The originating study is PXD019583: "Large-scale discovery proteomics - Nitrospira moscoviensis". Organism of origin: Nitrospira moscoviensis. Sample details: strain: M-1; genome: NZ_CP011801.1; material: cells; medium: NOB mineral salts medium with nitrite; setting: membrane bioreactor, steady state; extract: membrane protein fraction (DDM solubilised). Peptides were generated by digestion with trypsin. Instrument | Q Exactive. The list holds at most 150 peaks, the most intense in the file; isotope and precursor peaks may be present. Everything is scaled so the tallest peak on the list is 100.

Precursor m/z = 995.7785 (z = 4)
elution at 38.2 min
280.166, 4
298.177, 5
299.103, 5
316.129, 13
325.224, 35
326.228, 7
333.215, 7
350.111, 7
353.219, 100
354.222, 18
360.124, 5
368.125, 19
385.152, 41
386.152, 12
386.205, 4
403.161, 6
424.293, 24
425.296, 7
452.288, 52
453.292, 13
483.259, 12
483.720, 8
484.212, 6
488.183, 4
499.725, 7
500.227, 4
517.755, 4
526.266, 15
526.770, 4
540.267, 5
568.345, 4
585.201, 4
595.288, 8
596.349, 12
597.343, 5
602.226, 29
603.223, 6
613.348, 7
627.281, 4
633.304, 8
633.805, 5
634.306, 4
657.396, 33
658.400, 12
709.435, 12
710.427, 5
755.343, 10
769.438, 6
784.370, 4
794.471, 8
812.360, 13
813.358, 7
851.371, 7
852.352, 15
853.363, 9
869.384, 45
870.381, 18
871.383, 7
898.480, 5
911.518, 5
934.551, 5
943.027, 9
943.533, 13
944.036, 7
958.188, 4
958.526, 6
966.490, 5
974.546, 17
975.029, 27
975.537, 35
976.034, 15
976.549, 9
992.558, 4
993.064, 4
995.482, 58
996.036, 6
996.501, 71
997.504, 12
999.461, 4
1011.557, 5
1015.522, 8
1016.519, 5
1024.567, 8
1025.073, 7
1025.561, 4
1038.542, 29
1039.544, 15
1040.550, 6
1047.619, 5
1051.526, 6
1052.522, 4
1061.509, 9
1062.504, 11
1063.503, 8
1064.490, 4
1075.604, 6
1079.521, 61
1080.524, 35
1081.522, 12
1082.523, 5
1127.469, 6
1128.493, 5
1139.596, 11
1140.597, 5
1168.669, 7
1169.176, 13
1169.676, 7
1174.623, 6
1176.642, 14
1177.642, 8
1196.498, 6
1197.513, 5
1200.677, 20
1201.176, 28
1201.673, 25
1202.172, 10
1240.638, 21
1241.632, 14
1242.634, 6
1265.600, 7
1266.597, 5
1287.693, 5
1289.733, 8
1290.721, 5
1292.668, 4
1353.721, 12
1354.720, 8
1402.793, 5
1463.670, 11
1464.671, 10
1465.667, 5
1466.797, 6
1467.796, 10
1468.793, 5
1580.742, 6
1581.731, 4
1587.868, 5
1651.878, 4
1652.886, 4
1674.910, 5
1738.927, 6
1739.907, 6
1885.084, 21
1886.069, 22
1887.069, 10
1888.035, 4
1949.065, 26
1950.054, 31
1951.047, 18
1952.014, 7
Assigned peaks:
- 333.215: y3
- 657.396: y6
- 1038.542: y9
- 1139.596: y10
- 1240.638: y11
- 1353.721: y12
- 1466.797: y13
- 1651.878: y15
- 1738.927: y16
- 1949.065: y18
- 975.029: y18^2
- 1024.567: y19^2
- 1200.677: y23^2
- 627.281: b6
- 755.343: b8
- 869.384: b9
- 1079.521: b11
- 1265.600: b12
- 1580.742: b15
- 974.546: y9-CH4SO
- 1176.642: y11-CH4SO
- 1674.910: y16-CH4SO
- 943.027: y18-CH4SO^2
- 1168.669: y23-CH4SO^2
- 851.371: b9-H2O
- 852.352: b9-NH3
- 1015.522: b11-CH4SO
- 1061.509: b11-H2O
- 1062.504: b11-NH3
- 1463.670: b14-H2O
- 1051.526: a11
- 280.166: PLS-H2O internal
- 298.177: PLS internal
- 353.219: VPGV internal
- 360.124: PM(ox)D internal
- 385.152: WES-H2O internal
- 386.205: LSGQ internal
- 403.161: WES internal
- 452.288: PGVVV internal
- 483.259: PLSGQ internal
- 488.183: PM(ox)DGA internal
- 526.266: PIWE internal
- 602.226: PM(ox)DGAN internal
- 354.222: VPGV internal+i
- 386.152: WES-H2O internal+i
- 453.292: PGVVV internal+i
- 603.223: PM(ox)DGAN internal+i
- 658.400: y6+i
- 853.363: b9-NH3+i
- 870.381: b9+i
- 871.383: b9+2i
- 943.533: y18-CH4SO^2+i
- 944.036: y18-CH4SO^2+2i
- 975.537: y18^2+i
- 976.034: y18^2+2i
- 1016.519: b11-CH4SO+i
- 1025.073: y19^2+i
- 1039.544: y9+i
- 1040.550: y9+2i
- 1052.522: a11+i
- 1063.503: b11-NH3+i
- 1080.524: b11+i
- 1081.522: b11+2i
- 1082.523: b11+3i
- 1140.597: y10+i
- 1169.176: y23-CH4SO^2+i
- 1169.676: y23-CH4SO^2+2i
- 1177.642: y11-CH4SO+i
- 1201.176: y23^2+i
- 1201.673: y23^2+2i
- 1202.172: y23^2+3i
- 1241.632: y11+i
- 1242.634: y11+2i
- 1266.597: b12+i
- 1354.720: y12+i
- 1464.671: b14-H2O+i
- 1465.667: b14-H2O+2i
- 1652.886: y15+i
- 1950.054: y18+i
- 1951.047: y18+2i
Top candidate: GPIPM(ox)DGANPIWESVPGVVVPLSGQLITTPM(ox)HPNISVK
Confidence: 0.90
Chemical formula: C179H287N45O53S2
Calculated mass: 3979.0587 Da
Precursor mass error: +6.6 ppm
Order not shown by the fragments: G1-D6, G7-A8, P10-I11, E13-V15, P16-V19, P21-L22, G24-Q25, P30-H32, P33-I35, S36-K38